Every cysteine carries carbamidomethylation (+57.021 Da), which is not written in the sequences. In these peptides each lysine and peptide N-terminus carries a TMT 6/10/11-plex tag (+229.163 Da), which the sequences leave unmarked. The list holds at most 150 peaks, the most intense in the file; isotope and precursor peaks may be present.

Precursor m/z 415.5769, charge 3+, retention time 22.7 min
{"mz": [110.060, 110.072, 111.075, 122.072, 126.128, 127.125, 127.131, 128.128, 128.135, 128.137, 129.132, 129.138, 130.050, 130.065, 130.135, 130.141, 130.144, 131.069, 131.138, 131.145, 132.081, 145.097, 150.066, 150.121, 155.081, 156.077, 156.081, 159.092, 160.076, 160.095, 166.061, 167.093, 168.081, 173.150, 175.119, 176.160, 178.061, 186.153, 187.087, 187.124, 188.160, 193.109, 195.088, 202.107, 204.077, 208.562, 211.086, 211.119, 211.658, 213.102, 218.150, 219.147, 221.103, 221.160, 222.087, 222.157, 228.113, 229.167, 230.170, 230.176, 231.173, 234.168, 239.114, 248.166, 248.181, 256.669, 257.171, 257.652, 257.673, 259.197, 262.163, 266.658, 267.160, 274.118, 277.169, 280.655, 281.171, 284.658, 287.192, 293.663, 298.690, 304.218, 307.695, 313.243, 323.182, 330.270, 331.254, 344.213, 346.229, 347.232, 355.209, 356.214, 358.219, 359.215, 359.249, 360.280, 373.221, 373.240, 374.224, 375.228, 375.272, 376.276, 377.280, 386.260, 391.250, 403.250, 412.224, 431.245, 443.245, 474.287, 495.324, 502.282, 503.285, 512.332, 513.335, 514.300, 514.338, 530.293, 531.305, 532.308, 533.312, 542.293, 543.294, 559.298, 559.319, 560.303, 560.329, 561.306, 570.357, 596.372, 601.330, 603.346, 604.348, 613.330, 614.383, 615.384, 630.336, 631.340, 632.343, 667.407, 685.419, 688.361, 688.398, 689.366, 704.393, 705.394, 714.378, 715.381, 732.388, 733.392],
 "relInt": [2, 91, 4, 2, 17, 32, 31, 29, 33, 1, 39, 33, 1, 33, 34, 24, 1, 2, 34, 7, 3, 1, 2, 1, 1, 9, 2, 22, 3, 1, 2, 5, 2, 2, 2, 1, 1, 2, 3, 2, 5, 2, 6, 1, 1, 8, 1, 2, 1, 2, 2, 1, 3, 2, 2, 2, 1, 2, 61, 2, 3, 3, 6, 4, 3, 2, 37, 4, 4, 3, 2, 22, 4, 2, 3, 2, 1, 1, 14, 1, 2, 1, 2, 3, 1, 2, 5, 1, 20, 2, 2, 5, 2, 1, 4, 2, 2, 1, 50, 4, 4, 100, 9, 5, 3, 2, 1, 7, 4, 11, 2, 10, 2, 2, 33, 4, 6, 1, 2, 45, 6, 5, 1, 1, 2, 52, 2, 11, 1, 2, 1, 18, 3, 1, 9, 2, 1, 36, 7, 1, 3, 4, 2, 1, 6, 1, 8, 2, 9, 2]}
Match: GSWATHK
Probability: 99%
Precursor mass error: +0.8 ppm; Explained intensity: 79%; Bonds covered: 6 of 6; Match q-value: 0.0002; Species: Homo sapiens; Observed mass: 1243.709 Da; Residues the ladder does not order: none
Assignments: y1 at 376.276; y2 at 513.335; y2++ at 257.171; y3 at 614.383; y3++ at 307.695; y4 at 685.419; b1 at 287.192; b2 at 374.224; b3 at 560.303; b4 at 631.340; b5 at 732.388; y1-NH3 at 359.249; y2-H2O at 495.324; y3-H2O at 596.372; y3-H2O++ at 298.690; y4-H2O at 667.407; b2-H2O at 356.214; b3-H2O at 542.293; b4-H2O at 613.330; b5-H2O at 714.378; a1 at 259.197; a2 at 346.229; a3 at 532.308; a4 at 603.346; a5 at 704.393; internal TH-CO at 211.119; internal TH-H2O at 221.103; internal TH at 239.114; internal SW at 274.118; H immonium at 110.072; W immonium at 159.092; intact tag at 230.170; tag reporter at 126.128; tag reporter at 127.125; tag reporter at 127.131; tag reporter at 128.128; tag reporter at 128.135; tag reporter at 128.137; tag reporter at 129.132; tag reporter at 129.138; tag reporter at 130.135; tag reporter at 130.141; tag reporter at 130.144; tag reporter at 131.138; tag reporter at 131.145; H immonium isotope at 111.075; W immonium isotope at 160.095; intact tag isotope at 231.173; y2++ isotope at 257.673; a2 isotope at 347.232; b2 isotope at 375.228; y1 isotope at 377.280; y2 isotope at 514.338; a3 isotope at 533.312; b3-H2O isotope at 543.294; b3 isotope at 561.306; a4 isotope at 604.348; y3 isotope at 615.384; b4 isotope at 632.343; a5 isotope at 705.394; b5-H2O isotope at 715.381; b5 isotope at 733.392

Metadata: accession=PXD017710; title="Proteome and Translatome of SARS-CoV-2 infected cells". Sample source (organism): Homo sapiens. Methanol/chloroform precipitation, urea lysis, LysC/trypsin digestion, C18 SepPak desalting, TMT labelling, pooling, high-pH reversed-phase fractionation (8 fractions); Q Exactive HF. Protease used: trypsin. Recorded with HCD fragmentation (instrument: Q Exactive HF).